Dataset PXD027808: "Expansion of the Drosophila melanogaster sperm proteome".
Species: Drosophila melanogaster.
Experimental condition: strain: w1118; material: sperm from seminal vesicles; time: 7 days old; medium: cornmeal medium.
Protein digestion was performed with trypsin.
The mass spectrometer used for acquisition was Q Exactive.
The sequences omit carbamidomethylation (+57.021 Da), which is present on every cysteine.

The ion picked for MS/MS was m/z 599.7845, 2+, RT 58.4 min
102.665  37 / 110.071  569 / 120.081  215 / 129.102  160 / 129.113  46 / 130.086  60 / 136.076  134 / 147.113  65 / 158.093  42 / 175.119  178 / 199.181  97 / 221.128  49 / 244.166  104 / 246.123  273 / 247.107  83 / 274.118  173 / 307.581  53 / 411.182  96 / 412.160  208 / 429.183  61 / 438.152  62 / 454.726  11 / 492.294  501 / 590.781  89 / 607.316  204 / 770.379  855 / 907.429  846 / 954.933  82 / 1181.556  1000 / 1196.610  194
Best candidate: QYHYDFGLR 99%
Modified residues: none | Theoretical neutral mass: 1197.5567 Da | Precursor error: -1.9 ppm | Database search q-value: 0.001 | Precursor neutral mass: 1197.554 Da | Stretches of unproven order: Q1-Y2, F6-L8
Ion assignments: 110.07 -> Imm-H | 120.08 -> Imm-F | 129.11 -> Imm-R | 136.08 -> Imm-Y | 158.09 -> y1-17 | 175.12 -> y1 | 274.12 -> b2-18 | 411.18 -> b3-18 | 412.16 -> b3-17 | 429.18 -> b3 | 492.29 -> y4 | 590.78 -> parent-18^2+ | 607.32 -> y5 | 770.38 -> y6 | 907.43 -> y7